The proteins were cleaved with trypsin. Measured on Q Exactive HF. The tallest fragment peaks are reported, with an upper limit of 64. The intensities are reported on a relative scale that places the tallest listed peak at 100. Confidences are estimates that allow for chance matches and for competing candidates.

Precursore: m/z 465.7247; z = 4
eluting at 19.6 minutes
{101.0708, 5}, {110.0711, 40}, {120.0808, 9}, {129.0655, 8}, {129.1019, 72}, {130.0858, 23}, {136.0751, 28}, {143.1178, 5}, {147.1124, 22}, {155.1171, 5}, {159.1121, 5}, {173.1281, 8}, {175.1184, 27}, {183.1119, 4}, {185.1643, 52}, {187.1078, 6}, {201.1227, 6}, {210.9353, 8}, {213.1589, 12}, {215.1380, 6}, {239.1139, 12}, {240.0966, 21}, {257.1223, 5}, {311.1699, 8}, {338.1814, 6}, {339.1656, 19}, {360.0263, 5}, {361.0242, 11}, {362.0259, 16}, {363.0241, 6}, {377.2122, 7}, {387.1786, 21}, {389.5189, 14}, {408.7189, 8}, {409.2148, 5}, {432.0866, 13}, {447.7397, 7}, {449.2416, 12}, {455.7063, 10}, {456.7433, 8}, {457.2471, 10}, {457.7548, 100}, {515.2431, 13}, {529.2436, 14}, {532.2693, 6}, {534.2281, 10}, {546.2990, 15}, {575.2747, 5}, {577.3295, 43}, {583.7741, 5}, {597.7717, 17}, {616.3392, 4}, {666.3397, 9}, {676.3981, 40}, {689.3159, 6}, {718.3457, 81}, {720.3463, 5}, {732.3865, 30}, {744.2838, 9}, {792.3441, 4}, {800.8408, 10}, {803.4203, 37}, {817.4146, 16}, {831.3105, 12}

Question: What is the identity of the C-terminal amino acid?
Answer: It is lysine (K).

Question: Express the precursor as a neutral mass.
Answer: Applying (m/z − 1.00728) × 4 yields 1858.870 Da.

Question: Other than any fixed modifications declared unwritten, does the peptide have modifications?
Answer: Nope.

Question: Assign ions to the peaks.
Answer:
129.10,y1-H2O
110.07,imm(H)
136.08,imm(Y)
130.09,y1-NH3
147.11,y1
387.18,b6++
597.77,b9++
529.24,b8++
534.23,b13+++
455.71,b7++
800.84,b13++
666.34,y6
120.08,imm(F)
159.11,y3++
792.34,b13-NH3++

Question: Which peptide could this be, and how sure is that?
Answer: RTDREDHFHYEGGIK (confidence 0.99)

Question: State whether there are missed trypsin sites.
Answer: 2 missed: after R1 and R4.

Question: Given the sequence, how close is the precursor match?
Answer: Calculated m/z: 465.7250; error: -0.7 ppm.

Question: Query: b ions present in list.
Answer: b6, b7, b8, b9 and b13.

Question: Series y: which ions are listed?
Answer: y1, y3 and y6.